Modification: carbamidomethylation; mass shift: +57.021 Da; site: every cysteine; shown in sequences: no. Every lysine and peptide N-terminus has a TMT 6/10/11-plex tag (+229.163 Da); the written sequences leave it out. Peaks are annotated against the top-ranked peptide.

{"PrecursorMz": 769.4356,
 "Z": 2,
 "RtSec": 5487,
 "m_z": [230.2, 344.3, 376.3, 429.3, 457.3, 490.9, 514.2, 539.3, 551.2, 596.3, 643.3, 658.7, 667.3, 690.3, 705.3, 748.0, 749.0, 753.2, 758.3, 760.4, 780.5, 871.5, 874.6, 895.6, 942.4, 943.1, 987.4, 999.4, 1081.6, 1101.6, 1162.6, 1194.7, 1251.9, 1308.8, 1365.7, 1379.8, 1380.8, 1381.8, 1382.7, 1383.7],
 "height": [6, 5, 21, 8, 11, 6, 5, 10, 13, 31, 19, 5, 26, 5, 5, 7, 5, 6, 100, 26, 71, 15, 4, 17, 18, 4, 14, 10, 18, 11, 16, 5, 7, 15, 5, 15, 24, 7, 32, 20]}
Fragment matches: b_2 = 344.3; y_1 = 376.3; a_3 = 429.3; b_3 = 457.3; b_4 = 514.2; y_2 = 539.3; y_3 = 596.3; b_5 = 643.3; y_4 = 667.3; b_6 = 758.3; precursor-18^2 = 760.4; y_5 = 780.5; b_7 = 871.5; y_6 = 895.6; b_8 = 942.4; b_9 = 999.4; y_8 = 1081.6; b_10 = 1162.6; y_9 = 1194.7
Rank 1: GGLGEDLAGYK
Match confidence: 99%
Explained intensity: 67%
Bond coverage: 9 of 10
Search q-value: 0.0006
From protein: Lactate dehydrogenase (PAPYR_7734, A0ABQ8UGB2)
Position in protein: 321-331
Specificity: one end was not made by the enzyme
Stretches of unproven order: G1-G2

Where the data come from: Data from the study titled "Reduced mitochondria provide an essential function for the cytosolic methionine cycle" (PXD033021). Species: Paratrimastix pyriformis. Experimental condition: material: cells; tmt channels: differential centrifugation subcellular fractions (LOPIT). Proteins were digested with trypsin. Which instrument and fragmentation? Orbitrap Fusion and CID. Low-resolution MS/MS; allow 0.5 m/z on fragment masses.